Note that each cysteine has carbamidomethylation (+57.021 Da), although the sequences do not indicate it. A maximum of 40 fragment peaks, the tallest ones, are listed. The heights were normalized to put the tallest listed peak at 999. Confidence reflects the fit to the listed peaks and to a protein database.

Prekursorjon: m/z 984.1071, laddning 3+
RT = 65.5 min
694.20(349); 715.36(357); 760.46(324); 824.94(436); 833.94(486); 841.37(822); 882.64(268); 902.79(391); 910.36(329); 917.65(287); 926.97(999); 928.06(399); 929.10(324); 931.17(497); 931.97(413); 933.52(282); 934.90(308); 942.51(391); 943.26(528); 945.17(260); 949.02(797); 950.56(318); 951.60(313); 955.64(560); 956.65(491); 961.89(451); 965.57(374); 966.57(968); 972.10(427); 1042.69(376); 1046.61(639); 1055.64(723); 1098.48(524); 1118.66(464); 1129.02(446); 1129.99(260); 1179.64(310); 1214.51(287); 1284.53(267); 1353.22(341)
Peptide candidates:
1) SAAEAERPGSSGSGSTSFWGSIFTSSEDR - probable, 90%
Mods: none
Formula: C123H184N36O49
Measured neutral mass: 2949.299 Da
Residues whose order the peaks leave open: S1-R7, P8-S13, G14-S17, S21-I22, S25-R29
Peak assignments: {"y6": 694.20, "y7": 841.37, "y10": 1098.48, "y11": 1284.53, "y16(2+)": 882.64, "y22(2+)": 1118.66, "b7": 715.36, "b17(2+)": 760.46, "b18(2+)": 833.94, "b19(2+)": 926.97, "b20(2+)": 955.64, "b22(2+)": 1055.64, "b23(2+)": 1129.02, "b24(2+)": 1179.64, "b25-17(2+) or b25-18(2+)": 1214.51}

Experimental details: Digestion protease: trypsin. Fragmented using CID. MS2 resolution: low (0.5 m/z tolerance).